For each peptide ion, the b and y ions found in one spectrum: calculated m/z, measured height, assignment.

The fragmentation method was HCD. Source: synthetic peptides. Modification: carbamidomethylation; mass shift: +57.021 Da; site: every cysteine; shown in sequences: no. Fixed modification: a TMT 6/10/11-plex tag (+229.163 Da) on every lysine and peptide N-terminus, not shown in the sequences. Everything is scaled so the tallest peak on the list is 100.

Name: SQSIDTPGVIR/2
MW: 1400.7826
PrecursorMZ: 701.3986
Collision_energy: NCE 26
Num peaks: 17
175.119 17 y_1
271.176 5 y_5(2+)
317.202 8 b_1
445.261 6 b_2
532.293 5 b_3
541.346 7 y_5
642.393 97 y_6
645.377 6 b_4
757.420 6 y_7
760.404 100 b_5
861.452 15 b_6
870.504 3 y_8
957.536 7 y_9
1015.526 7 b_8
1085.595 6 y_10
1114.594 10 b_9
1227.678 9 b_10

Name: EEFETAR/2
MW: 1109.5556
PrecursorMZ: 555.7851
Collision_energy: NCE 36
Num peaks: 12
175.119 100 y_1
246.156 9 y_2
347.204 44 y_3
359.213 20 b_1
476.246 3 y_4
488.255 50 b_2
623.315 35 y_5
635.324 50 b_3
752.357 33 y_6
764.366 92 b_4
865.414 53 b_5
936.451 28 b_6

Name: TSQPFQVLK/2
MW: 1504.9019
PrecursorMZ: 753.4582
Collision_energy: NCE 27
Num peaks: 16
331.218 27 b_1
376.276 61 y_1
418.250 20 b_2
480.808 8 y_6(2+)
489.360 43 y_2
546.308 100 b_3
588.428 21 y_3
716.487 14 y_4
790.430 13 b_5
863.555 7 y_5
918.488 17 b_6
960.608 95 y_6
1017.557 23 b_7
1088.667 12 y_7
1130.641 27 b_8
1175.699 19 y_8

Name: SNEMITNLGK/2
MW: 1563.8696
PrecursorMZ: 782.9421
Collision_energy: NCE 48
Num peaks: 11
317.202 27 b_1
376.276 21 y_1
431.245 37 b_2
433.297 25 y_2
546.381 10 y_3
560.288 100 b_3
660.424 5 y_4
691.328 43 b_4
761.472 7 y_5
804.412 11 b_5
905.460 3 b_6